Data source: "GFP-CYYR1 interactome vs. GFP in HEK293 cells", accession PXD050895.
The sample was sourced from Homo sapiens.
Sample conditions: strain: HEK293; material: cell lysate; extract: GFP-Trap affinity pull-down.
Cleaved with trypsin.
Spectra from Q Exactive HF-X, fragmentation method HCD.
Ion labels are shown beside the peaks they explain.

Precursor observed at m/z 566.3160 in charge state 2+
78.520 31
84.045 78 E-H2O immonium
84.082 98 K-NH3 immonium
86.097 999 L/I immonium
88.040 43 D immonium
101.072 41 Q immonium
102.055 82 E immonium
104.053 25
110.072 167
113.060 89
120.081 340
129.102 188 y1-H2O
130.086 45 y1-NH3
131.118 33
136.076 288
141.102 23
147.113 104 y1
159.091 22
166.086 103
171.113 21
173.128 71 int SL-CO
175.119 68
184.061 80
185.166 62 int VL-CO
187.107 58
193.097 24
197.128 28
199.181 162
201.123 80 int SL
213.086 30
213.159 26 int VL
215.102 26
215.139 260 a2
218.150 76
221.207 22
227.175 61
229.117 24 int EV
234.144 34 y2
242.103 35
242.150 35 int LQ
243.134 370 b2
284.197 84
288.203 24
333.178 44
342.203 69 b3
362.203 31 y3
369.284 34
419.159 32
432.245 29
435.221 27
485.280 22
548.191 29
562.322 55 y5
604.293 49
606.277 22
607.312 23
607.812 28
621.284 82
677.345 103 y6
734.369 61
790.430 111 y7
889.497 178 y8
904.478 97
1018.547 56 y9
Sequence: IEVLDSLQSK 0.99
Chemical formula: C49H86N12O18; Calculated mass: 1130.6183 Da; Error: -0.8 ppm; Matched intensity: 56%; Bond coverage: 8 of 9; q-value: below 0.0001; Protein: Mitofusin-2 (MFN2, O95140); Protein positions: 721-730; Protein's organism: Homo sapiens; Precursor neutral mass: 1130.617 Da; Order taken from the database: S6-L7